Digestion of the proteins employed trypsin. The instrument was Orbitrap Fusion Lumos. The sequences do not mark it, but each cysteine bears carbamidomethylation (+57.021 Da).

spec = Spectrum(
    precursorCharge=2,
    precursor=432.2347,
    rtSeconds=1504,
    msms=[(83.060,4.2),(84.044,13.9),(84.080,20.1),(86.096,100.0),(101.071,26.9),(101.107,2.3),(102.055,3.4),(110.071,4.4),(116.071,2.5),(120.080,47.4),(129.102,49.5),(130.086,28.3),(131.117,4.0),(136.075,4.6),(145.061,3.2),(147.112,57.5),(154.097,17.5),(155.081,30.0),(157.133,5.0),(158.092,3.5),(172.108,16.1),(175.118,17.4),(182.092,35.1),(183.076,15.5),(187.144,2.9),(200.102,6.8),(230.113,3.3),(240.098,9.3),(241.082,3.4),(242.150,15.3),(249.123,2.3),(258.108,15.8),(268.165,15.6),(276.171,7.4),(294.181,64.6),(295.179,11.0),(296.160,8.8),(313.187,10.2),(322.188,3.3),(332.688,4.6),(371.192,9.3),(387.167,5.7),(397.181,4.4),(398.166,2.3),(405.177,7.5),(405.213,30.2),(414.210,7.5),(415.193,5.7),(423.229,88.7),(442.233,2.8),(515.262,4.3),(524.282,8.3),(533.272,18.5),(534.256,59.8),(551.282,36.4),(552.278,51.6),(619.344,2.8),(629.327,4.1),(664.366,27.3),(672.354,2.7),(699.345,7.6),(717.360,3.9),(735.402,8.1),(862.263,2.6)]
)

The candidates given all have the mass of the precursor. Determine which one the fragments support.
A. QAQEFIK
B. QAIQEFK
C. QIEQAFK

B fits best. b and y ions that find a matching peak: 6 for A, 10 for B and 6 for C.

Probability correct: 99%
Matched peaks: 147.112 = y1; 294.181 = y2; 423.229 = y3; 551.282 = y4; 664.366 = y5; 332.688 = y5++; 735.402 = y6; 200.102 = b2; 313.187 = b3; 717.360 = b6; 129.102 = y1-H2O; 130.086 = y1-NH3; 276.171 = y2-H2O; 405.213 = y3-H2O; 533.272 = y4-H2O; 534.256 = y4-NH3; 182.092 = b2-H2O; 183.076 = b2-NH3; 295.179 = b3-H2O; 296.160 = b3-NH3; 552.278 = b5-H2O; 699.345 = b6-H2O; 101.071 = a1; 172.108 = a2; 230.113 = int QE-CO; 240.098 = int QE-H2O; 242.150 = int IQ; 258.108 = int QE; 371.192 = int IQE; 387.167 = int QEF-H2O; 405.177 = int QEF; 442.233 = int AIQE; 84.044 = E-H2O immonium; 84.080 = K-NH3 immonium; 86.096 = L/I immonium; 101.107 = K immonium; 102.055 = E immonium; 120.080 = F immonium